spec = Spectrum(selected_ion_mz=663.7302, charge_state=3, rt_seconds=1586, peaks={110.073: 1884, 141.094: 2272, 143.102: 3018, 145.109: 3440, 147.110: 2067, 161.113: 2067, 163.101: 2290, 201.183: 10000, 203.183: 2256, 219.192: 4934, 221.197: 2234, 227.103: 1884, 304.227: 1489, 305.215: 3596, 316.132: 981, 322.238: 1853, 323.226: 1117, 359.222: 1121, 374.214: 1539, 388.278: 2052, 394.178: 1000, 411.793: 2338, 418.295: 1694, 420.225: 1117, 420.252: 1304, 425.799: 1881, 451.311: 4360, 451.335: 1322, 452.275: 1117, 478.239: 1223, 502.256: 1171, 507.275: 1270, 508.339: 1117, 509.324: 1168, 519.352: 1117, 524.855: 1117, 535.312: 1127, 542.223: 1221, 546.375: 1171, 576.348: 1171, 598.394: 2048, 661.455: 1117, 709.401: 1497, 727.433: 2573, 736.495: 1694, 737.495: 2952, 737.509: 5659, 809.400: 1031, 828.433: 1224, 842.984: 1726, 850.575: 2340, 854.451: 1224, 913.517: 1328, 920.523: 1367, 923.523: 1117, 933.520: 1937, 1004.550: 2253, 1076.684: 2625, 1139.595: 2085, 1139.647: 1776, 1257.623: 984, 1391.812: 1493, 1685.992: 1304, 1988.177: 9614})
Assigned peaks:
737.509 → b1+
451.311 → y1+
1076.684 → b4+
727.433 → y3+
1139.595 → y6+
598.394 → y2+
425.799 → b2++
709.401 → y3-H2O+
1391.812 → b6+
913.517 → y4+
Putative IDs: {"(+304.21)-K(+304.21)LPEWEFK(+304.21)": "high, 99%"}
PTMs: an iTRAQ 8-plex tag on the N-terminus, an iTRAQ 8-plex tag on K1 and an iTRAQ 8-plex tag on K8; Mass error: -8.8 ppm; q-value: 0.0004; From protein: Sulfite reductase [ferredoxin], chloroplastic (Ahy_B03g067018, A0A445A5G2); Protein positions: 402-409; Taxon: Arachis hypogaea; Observed mass: 1988.169 Da

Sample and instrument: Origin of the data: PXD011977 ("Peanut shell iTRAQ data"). Sample organism: Arachis hypogaea. Sample conditions: run type: fraction series; material: shell; extract: high-pH reversed-phase peptide fraction; itraq channels: mixed treatment conditions. Enzymatic digestion was performed using trypsin. Source instrument: TripleTOF 5600.